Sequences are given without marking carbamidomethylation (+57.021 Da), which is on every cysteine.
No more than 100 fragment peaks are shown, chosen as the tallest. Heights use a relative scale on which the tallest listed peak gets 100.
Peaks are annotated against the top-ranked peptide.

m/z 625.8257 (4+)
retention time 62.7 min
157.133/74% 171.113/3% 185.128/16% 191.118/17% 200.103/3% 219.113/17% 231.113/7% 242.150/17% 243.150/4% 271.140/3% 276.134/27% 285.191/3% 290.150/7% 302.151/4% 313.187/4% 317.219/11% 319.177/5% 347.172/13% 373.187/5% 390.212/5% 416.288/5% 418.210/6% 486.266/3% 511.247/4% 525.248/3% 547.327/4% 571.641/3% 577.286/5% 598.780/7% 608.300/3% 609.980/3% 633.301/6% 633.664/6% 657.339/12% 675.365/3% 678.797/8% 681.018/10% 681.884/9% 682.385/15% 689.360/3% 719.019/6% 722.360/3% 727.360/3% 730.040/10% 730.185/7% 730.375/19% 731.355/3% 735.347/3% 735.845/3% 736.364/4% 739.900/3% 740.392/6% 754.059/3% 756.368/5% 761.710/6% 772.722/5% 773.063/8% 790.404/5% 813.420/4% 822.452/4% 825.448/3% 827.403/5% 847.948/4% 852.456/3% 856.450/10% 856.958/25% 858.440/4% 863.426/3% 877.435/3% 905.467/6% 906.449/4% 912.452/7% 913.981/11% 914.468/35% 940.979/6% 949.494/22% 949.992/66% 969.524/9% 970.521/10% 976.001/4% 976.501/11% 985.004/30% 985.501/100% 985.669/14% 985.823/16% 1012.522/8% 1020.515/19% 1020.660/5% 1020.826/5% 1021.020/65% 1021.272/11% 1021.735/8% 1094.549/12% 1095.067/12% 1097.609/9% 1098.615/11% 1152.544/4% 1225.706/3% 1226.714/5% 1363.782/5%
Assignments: y(3)+ +GLK = 317.219; y(4)+ +V = 416.288; y(5)+ +M = 547.327; y(8)+ +FFQ[+0.9840] = 970.521; y(9)+ +K = 1098.615; y(10)+ +K = 1226.714; y(11)+ +H = 1363.782; y(11)++ = 682.385; y(12)++ +D = 739.900; y(13)++ +F = 813.420; y(14)++ +S = 856.958; y(14)+++ = 571.641; y(15)++ +D = 914.468; y(15)+++ = 609.980; y(16)++ +A = 949.992; y(16)+++ = 633.664; y(17)++ +A = 985.501; y(17)+++ = 657.339; y(18)++ +A = 1021.020; y(18)+++ = 681.018; y(19)++ +F = 1094.549; y(19)+++ = 730.040; y(21)+++ +GA = 772.722; b(2)+ +AI = 185.128; b(3)+ +G = 242.150; b(4)+ +A = 313.187; y(14)-H2O++ = 847.948; y(15)-H2O++ = 905.467; y(16)-H2O++ = 940.979; y(17)-H2O++ = 976.501; y(18)-NH3++ = 1012.522; a(2)+ = 157.133; int. IG = 171.113; int. AF-CO = 191.118; int. AF = 219.113; int. GAF = 276.134; int. AFA = 290.150; int. GAFA = 347.172; y(19)+++ 13C = 730.375; y(21)+++ 13C = 773.063
Possible identities:
1) AIGAFAAADSFDHKKFFQ[+0.9840]MVGLK [0.75]
Neutral mass: 2499.274 Da

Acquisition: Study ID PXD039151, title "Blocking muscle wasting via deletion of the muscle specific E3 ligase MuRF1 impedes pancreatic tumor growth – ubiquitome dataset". Taxonomy: Mus musculus. Proteins were cut into peptides with trypsin. Peptides were fragmented with HCD and the spectra were recorded on Orbitrap Fusion Lumos.